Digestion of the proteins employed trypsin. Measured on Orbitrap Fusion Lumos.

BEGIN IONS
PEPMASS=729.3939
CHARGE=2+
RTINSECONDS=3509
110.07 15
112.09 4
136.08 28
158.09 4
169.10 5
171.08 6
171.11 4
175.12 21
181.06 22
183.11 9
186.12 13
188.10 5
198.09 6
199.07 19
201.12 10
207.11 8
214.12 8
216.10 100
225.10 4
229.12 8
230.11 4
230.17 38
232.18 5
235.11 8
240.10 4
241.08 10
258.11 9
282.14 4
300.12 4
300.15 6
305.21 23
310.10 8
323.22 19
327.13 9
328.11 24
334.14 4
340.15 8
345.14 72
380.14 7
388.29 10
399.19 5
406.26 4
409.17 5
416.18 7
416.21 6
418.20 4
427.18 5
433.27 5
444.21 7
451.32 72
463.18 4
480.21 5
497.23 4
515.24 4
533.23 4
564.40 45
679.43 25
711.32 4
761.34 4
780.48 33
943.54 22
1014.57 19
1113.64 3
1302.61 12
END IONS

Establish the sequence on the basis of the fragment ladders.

Precursor m/z = 729.3939, charge = 2+, neutral mass = 1456.773 Da.

y ions read from the C-terminal end; the starting point is water plus a proton (19.018):
y1 451.32: +432.30 = K(+304.21)
y2 564.40: +113.08 = L/I
y3 679.43: +115.03 = D
y4 780.48: +101.05 = T
y5 943.54: +163.06 = Y
y6 1014.57: +71.03 = A
y7 1113.64: +99.07 = V
Gap from the last y ion to MH+: 344.14 = unidentified residues

The b series goes from the N-terminus, and its starting value is a proton (1.007):
b2 216.10: +215.09 = a mass that would fit N + T, or Q + S
b3 345.14: +129.04 = E
b4 444.21: +99.07 = V
b5 515.24: +71.03 = A

Reading, N- to C-terminus: (215.09 Da)EVAYTDLK[TMTpro] (unresolved stretches are given as masses). Leu and Ile weigh the same, so both are written L.

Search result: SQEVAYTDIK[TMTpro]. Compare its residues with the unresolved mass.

Gap 215.09 -> SQ (215.091)
Whole peptide: calculated 1456.773 Da, measured 1456.773.

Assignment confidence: very strong
Marked peaks: y1 at 451.32 | y2 at 564.40 | y3 at 679.43 | y4 at 780.48 | y5 at 943.54 | y6 at 1014.57 | y7 at 1113.64 | b2 at 216.10 | b3 at 345.14 | b4 at 444.21 | b5 at 515.24 | b2-H2O at 198.09 | b2-NH3 at 199.07 | b3-H2O at 327.13 | b3-NH3 at 328.11 | b4-NH3 at 427.18 | b5-H2O at 497.23 | b7-H2O at 761.34 | a2 at 188.10 | a4 at 416.21 | internal VA at 171.11 | internal EV-CO at 201.12 | internal AY-CO at 207.11 | internal EV at 229.12 | internal QE-CO at 230.11 | internal AY at 235.11 | internal QE-H2O at 240.10 | internal QE at 258.11 | internal EVA-H2O at 282.14 | internal EVA at 300.15 | internal YTD at 380.14 | Y immonium at 136.08 | tag ion at 305.21